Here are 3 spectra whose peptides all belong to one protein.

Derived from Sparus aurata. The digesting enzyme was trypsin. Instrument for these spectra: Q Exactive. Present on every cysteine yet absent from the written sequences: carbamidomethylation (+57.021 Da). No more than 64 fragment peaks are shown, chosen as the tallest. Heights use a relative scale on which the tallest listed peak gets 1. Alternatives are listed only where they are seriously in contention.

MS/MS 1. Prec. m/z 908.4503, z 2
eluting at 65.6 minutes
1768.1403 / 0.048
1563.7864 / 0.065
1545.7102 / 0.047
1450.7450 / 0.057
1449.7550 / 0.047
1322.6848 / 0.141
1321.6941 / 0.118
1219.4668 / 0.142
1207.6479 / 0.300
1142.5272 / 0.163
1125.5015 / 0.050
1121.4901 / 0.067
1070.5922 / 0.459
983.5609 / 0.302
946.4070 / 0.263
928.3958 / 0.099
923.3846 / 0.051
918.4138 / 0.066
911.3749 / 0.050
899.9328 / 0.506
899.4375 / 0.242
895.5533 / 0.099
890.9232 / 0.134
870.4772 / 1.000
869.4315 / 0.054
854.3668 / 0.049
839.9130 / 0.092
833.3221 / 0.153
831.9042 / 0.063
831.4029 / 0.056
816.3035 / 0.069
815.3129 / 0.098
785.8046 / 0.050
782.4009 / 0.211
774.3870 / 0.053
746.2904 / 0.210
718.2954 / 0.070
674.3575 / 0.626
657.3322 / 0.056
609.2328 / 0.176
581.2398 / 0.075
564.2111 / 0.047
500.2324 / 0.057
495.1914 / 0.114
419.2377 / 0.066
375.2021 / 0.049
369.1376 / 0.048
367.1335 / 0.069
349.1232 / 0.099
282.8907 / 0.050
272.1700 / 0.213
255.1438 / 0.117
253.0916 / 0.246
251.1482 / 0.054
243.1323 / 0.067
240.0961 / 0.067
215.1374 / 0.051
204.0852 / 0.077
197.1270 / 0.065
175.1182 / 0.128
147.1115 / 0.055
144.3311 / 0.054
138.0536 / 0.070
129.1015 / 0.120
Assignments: 175.1182 -> y1; 197.1270 -> internal PV; 253.0916 -> b2; 255.1438 -> y2-NH3; 272.1700 -> y2; 349.1232 -> b3-H2O; 367.1335 -> b3; 419.2377 -> y3; 495.1914 -> b4; 581.2398 -> a5; 609.2328 -> b5; 657.3322 -> y6-NH3; 674.3575 -> y6; 718.2954 -> a6; 746.2904 -> b6; 782.4009 -> y14^2; 815.3129 -> b7-H2O; 816.3035 -> b7-NH3; 831.4029 -> y15-NH3^2; 831.9042 -> y15-NH3^2+i; 833.3221 -> b7; 839.9130 -> y15^2; 870.4772 -> y8; 899.4375 -> parent-H2O^2; 899.9328 -> parent-NH3^2; 918.4138 -> a8; 928.3958 -> b8-H2O; 946.4070 -> b8; 983.5609 -> y9; 1070.5922 -> y10; 1125.5015 -> b10-NH3; 1142.5272 -> b10; 1207.6479 -> y11; 1321.6941 -> y12; 1449.7550 -> y13; 1563.7864 -> y14
Proposed sequence: HDNQNHSLPVPSAFPR
Certainty: secure, 99%

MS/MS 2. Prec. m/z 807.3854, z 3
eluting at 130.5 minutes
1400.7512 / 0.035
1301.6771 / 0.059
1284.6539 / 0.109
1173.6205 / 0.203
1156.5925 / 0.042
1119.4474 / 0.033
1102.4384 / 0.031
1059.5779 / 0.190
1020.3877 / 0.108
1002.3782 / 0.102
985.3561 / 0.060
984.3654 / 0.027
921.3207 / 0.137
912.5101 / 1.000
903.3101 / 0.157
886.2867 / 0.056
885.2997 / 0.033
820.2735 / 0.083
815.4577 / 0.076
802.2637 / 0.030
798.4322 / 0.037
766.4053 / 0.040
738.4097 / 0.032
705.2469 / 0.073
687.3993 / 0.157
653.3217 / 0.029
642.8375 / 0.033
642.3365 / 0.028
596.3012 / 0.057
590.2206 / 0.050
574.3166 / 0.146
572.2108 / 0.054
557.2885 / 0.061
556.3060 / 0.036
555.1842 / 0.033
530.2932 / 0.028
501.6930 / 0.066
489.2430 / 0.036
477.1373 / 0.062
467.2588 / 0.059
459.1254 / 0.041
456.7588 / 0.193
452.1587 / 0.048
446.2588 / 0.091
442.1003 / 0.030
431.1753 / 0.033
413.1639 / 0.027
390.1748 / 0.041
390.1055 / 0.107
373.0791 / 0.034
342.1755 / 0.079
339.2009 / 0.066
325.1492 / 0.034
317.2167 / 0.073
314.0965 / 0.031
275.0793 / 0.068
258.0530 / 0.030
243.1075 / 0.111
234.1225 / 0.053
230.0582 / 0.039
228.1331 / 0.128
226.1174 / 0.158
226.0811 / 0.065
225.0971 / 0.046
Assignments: 226.1174 -> internal PQ; 228.1331 -> internal VQ; 243.1075 -> internal QN; 258.0530 -> b2-NH3; 275.0793 -> b2; 317.2167 -> y3; 339.2009 -> internal PQI; 342.1755 -> internal VQN; 373.0791 -> b3-NH3; 390.1055 -> b3; 390.1748 -> internal QNF; 431.1753 -> internal DSLD; 446.2588 -> y4; 456.7588 -> y8^2; 459.1254 -> b4-H2O; 467.2588 -> internal PQIQ; 477.1373 -> b4; 489.2430 -> internal VQNF; 530.2932 -> y9^2; 556.3060 -> y5-H2O; 557.2885 -> y5-NH3; 572.2108 -> b5-H2O; 574.3166 -> y5; 590.2206 -> b5; 596.3012 -> internal PQIQE; 642.3365 -> y11-H2O^2; 642.8375 -> y11-H2O^2+i; 653.3217 -> internal PQIQEG; 687.3993 -> y6; 705.2469 -> b6; 798.4322 -> y7-NH3; 802.2637 -> b7-H2O; 815.4577 -> y7; 820.2735 -> b7; 903.3101 -> b8-H2O; 912.5101 -> y8; 921.3207 -> b8; 1002.3782 -> b9-H2O; 1020.3877 -> b9; 1059.5779 -> y9; 1102.4384 -> b10-NH3; 1119.4474 -> b10; 1156.5925 -> y10-NH3; 1173.6205 -> y10; 1284.6539 -> y11-NH3; 1301.6771 -> y11; 1400.7512 -> y12
Proposed sequence: CNDSLDDTVVQNFPQIQEGLK
Certainty: secure, 99%

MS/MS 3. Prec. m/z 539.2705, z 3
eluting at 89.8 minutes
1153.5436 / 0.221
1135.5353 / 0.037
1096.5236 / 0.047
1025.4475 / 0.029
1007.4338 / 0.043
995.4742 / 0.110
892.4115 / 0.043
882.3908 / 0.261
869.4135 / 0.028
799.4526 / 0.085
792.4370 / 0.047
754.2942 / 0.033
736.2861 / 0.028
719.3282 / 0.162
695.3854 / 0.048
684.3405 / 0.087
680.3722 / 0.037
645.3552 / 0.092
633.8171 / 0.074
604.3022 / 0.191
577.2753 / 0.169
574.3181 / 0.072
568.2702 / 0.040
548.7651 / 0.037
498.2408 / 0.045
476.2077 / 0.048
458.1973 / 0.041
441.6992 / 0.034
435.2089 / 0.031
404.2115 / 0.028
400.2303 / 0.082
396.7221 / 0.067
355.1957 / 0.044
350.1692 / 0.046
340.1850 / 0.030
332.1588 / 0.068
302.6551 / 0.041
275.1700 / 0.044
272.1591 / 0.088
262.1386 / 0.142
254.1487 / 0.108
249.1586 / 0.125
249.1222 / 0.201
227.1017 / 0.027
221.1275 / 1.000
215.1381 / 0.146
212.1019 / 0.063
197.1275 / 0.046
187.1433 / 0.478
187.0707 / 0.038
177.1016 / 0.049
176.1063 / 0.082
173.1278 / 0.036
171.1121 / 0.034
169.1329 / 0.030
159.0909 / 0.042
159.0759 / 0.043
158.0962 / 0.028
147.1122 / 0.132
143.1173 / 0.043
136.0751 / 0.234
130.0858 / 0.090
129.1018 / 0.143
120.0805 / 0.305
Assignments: 120.0805 -> immonium F; 129.1018 -> y1-H2O; 130.0858 -> y1-NH3; 136.0751 -> immonium Y; 143.1173 -> internal LG-CO; 147.1122 -> y1; 159.0759 -> internal GT; 171.1121 -> internal LG; 187.0707 -> internal DA; 187.1433 -> internal TL-CO; 197.1275 -> internal TL-H2O; 215.1381 -> internal TL; 221.1275 -> a2; 249.1222 -> b2; 254.1487 -> internal TLG-H2O; 262.1386 -> y2; 272.1591 -> internal TLG; 302.6551 -> y5^2; 332.1588 -> b3-H2O; 350.1692 -> b3; 441.6992 -> y7^2; 458.1973 -> internal DARD; 498.2408 -> y8^2; 548.7651 -> y9^2; 568.2702 -> y10-H2O^2; 577.2753 -> y10^2; 604.3022 -> y5; 633.8171 -> y11^2; 684.3405 -> y12^2; 719.3282 -> y6; 882.3908 -> y7; 995.4742 -> y8; 1096.5236 -> y9; 1135.5353 -> y10-H2O; 1153.5436 -> y10
Proposed sequence: TFTLGTLYDARDDK
Certainty: secure, 99%

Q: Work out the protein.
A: Neoverrucotoxin subunit beta-like (LOC115571480, A0A671Y352).

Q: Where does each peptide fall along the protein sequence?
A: TFTLGTLYDARDDK (15-28), CNDSLDDTVVQNFPQIQEGLK (283-303), HDNQNHSLPVPSAFPR (634-649).

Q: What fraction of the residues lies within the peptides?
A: In residues: 51 of 701, or 7%.